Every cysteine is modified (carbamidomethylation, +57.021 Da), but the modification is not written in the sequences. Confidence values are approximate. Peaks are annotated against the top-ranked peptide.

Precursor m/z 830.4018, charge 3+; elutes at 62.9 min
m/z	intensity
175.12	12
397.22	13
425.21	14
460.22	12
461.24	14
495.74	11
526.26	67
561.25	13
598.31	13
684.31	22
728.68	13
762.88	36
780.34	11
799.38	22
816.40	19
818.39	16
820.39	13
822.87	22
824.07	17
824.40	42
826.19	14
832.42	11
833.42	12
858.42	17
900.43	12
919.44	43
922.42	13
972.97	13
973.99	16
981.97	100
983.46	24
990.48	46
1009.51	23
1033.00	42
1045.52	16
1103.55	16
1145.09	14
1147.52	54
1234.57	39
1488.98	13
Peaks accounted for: 175.12 [y1 +R], 461.24 [y4 +ANT], 598.31 [y5 +H], 832.42 [y7 +AY], 919.44 [y8 +S], 460.22 [y8 2+], 990.48 [y9 +A], 495.74 [y9 2+], 1103.55 [y10 +L], 816.40 [y15 2+], 981.97 [y18 2+ +PFS], 425.21 [b4], 526.26 [b5 +T], 972.97 [y18-H2O 2+], 684.31 [b13-H2O 2+], 820.39 [b16-NH3 2+], 397.22 [a4], 824.07 [precursor-H2O 3+], 824.40 [precursor-NH3 3+], 833.42 [y7 isotope]
Shortlist:
* SSLHTPFSPNSETLASAYHANTR picked at isotope +1 (probable)
Mods: none
Calculated mass: 2487.1779 Da
Backbone bonds with an ion: 10 of 22
Species: Homo sapiens
Residues the ladder does not order: S1-H4, P6-S8, P9-T13, A17-Y18, A20-T22

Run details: Sample: Homo sapiens. Digest: trypsin. Peptide fragmentation: HCD.